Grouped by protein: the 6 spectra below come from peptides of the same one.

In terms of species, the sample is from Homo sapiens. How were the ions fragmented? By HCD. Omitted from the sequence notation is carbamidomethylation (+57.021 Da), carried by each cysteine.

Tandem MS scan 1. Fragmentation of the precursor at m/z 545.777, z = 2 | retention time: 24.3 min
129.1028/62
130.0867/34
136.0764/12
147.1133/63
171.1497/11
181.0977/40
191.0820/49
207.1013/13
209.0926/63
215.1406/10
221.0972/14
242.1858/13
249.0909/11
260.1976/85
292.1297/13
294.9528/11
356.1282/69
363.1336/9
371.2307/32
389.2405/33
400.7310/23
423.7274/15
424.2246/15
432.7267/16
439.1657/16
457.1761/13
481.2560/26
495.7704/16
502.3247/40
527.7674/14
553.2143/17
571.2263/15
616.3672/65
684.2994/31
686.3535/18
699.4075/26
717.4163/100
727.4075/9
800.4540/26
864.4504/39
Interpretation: EPM[+15.9949]TNLELK
Probability: 0.99
Annotation: 129.1028 is y1-18; 130.0867 is y1-17; 147.1133 is y1; 209.0926 is b2-18; 221.0972 is M[+15.9949]T-28 internal; 242.1858 is y2-18; 249.0909 is M[+15.9949]T internal; 260.1976 is y2; 356.1282 is b3-18; 363.1336 is M[+15.9949]TN internal; 371.2307 is y3-18; 389.2405 is y3; 400.7310 is y7-64^2; 423.7274 is y7-18^2; 432.7267 is y7^2; 457.1761 is b4-18; 481.2560 is y8^2; 502.3247 is y4; 616.3672 is y5; 684.2994 is b6-18; 699.4075 is y6-18; 717.4163 is y6; 800.4540 is y7-64; 864.4504 is y7

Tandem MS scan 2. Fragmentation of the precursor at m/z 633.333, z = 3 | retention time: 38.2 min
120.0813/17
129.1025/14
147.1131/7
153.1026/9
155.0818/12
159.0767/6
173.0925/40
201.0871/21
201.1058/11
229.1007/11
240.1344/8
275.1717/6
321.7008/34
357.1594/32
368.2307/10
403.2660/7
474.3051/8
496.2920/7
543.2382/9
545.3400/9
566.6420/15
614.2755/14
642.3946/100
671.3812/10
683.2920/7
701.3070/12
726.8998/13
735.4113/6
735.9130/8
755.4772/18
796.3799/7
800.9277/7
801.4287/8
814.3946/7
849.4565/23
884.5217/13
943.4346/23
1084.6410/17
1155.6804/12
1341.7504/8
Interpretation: AEPMQWASLELPAAKKQ
Probability: 0.99
Annotation: 159.0767 is AS internal; 173.0925 is a2; 201.0871 is b2; 201.1058 is PM-28 internal; 229.1007 is PM internal; 240.1344 is PAA internal; 275.1717 is y2; 321.7008 is y6^2; 357.1594 is PMQ internal; 368.2307 is PAAK internal; 403.2660 is y3; 474.3051 is y4; 543.2382 is PMQW internal; 545.3400 is y5; 566.6420 is y15^3; 614.2755 is PMQWA internal; 642.3946 is y6; 671.3812 is y12^2; 701.3070 is PMQWAS internal; 726.8998 is y13-17^2; 735.4113 is y13^2; 735.9130 is y13^2 isotope; 755.4772 is y7; 800.9277 is y14^2; 801.4287 is y14^2 isotope; 849.4565 is y15^2; 884.5217 is y8; 1084.6410 is y10; 1155.6804 is y11; 1341.7504 is y12

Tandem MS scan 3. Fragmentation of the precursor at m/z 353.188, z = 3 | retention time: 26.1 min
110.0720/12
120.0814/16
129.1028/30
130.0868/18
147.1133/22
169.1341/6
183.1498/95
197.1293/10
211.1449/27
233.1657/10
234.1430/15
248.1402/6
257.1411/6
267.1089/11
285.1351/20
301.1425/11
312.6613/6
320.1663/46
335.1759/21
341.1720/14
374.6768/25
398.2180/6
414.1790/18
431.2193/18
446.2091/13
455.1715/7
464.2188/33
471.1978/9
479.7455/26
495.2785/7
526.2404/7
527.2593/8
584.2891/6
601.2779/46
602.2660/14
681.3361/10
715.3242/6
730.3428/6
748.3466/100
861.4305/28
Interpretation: VPIFHEGMK
Probability: 0.99
Annotation: 110.0720 is imm(H); 120.0814 is imm(F); 129.1028 is y1-18; 130.0868 is y1-17; 147.1133 is y1; 169.1341 is a2; 183.1498 is PI-28 internal; 197.1293 is b2; 211.1449 is PI internal; 257.1411 is FH-28 internal; 267.1089 is HE internal; 285.1351 is FH internal; 301.1425 is y5^2; 320.1663 is y8^3; 335.1759 is y3; 374.6768 is y6^2; 398.2180 is IFH internal; 414.1790 is FHE internal; 431.2193 is y7^2; 446.2091 is y4-18; 455.1715 is HEGM internal; 464.2188 is y4; 471.1978 is FHEG internal; 479.7455 is y8^2; 527.2593 is IFHE internal; 601.2779 is y5; 681.3361 is PIFHEG internal; 730.3428 is y6-18; 748.3466 is y6; 861.4305 is y7

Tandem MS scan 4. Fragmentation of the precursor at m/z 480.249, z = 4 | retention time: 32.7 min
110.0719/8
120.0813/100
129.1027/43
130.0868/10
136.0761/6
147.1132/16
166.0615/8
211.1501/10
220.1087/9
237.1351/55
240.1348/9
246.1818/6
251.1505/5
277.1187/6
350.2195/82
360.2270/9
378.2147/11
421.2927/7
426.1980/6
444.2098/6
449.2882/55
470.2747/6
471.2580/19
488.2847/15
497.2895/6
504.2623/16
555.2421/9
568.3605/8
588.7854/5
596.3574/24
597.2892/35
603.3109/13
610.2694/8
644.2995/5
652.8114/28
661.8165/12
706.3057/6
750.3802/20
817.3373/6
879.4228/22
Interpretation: VHIVFEGEKEFDQNVK
Probability: 0.99
Annotation: 110.0719 is imm(H); 120.0813 is imm(F); 129.1027 is y1-18; 130.0868 is y1-17; 147.1132 is y1; 237.1351 is b2; 246.1818 is y2; 251.1505 is HI internal; 277.1187 is FE internal; 350.2195 is b3; 360.2270 is y3; 421.2927 is a4; 444.2098 is EGEK internal; 449.2882 is b4; 470.2747 is y4-18; 471.2580 is y4-17; 488.2847 is y4; 497.2895 is HIVF internal; 504.2623 is y8^2; 568.3605 is a5; 588.7854 is y10-17^2; 596.3574 is b5; 597.2892 is y10^2; 603.3109 is y5; 652.8114 is y11-18^2; 661.8165 is y11^2; 750.3802 is y6; 879.4228 is y7

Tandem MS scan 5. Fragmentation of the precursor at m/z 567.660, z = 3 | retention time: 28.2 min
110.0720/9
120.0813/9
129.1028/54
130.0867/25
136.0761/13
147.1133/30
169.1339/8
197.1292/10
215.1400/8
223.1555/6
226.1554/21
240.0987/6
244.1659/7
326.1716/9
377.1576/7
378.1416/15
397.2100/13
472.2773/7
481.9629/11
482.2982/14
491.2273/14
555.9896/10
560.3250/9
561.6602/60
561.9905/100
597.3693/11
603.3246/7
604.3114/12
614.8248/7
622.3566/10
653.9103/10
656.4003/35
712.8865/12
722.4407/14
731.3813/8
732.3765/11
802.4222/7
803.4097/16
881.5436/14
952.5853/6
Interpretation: QEHIIQAPKPVEAIK
Probability: 0.99
Annotation: 110.0720 is imm(H); 129.1028 is y1-18; 130.0867 is y1-17; 147.1133 is y1; 169.1339 is PV-28 internal; 197.1292 is PV internal; 226.1554 is PK internal; 240.0987 is b2-18; 326.1716 is PVE internal; 377.1576 is b3-18; 378.1416 is b3-17; 397.2100 is PVEA internal; 481.9629 is y13^3; 482.2982 is y13^3 isotope; 491.2273 is b4-17; 561.6602 is precursor-18^3; 561.9905 is precursor-17^3; 597.3693 is y11^2; 603.3246 is b5-18; 604.3114 is b5-17; 622.3566 is PKPVEA internal; 653.9103 is y12^2; 656.4003 is y6; 712.8865 is b13-17^2; 722.4407 is y13^2; 731.3813 is b6-18; 732.3765 is b6-17; 802.4222 is b7-18; 803.4097 is b7-17; 881.5436 is y8; 952.5853 is y9

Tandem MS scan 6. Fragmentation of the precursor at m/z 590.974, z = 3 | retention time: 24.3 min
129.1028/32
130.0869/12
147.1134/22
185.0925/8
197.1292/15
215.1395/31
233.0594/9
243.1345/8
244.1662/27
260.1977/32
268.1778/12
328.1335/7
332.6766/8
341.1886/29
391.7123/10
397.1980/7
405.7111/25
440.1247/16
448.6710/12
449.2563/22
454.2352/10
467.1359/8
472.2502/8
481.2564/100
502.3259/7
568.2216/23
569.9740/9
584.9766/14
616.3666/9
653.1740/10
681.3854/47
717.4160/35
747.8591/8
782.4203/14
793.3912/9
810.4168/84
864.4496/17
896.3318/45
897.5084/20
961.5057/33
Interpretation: KRPSPDEPM[+15.9949]TNLELK
Probability: 0.99
Annotation: 129.1028 is y1-18; 130.0869 is y1-17; 147.1134 is y1; 185.0925 is PS internal; 215.1395 is LE-28 internal; 243.1345 is LE internal; 260.1977 is y2; 268.1778 is b2-17; 332.6766 is b6-17^2; 341.1886 is b6^2; 397.1980 is b7-17^2; 405.7111 is b7^2; 449.2563 is y8-64^2; 454.2352 is b8^2; 472.2502 is y8-18^2; 481.2564 is y8^2; 502.3259 is y4; 584.9766 is precursor-18^3; 616.3666 is y5; 717.4160 is y6; 782.4203 is a7; 793.3912 is b7-17; 810.4168 is b7; 864.4496 is y7; 897.5084 is y8-64; 961.5057 is y8

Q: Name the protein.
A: Cysteine and histidine-rich domain-containing protein 1 (CHORDC1, Q9UHD1).

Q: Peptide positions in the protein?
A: QEHIIQAPKPVEAIK (93-107), KRPSPDEPMTNLELK (107-121), EPMTNLELK (113-121), VPIFHEGMK (182-190), VHIVFEGEKEFDQNVK (266-281), AEPMQWASLELPAAKKQ (307-323).

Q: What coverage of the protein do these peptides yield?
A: In residues: 71 of 332, or 21%.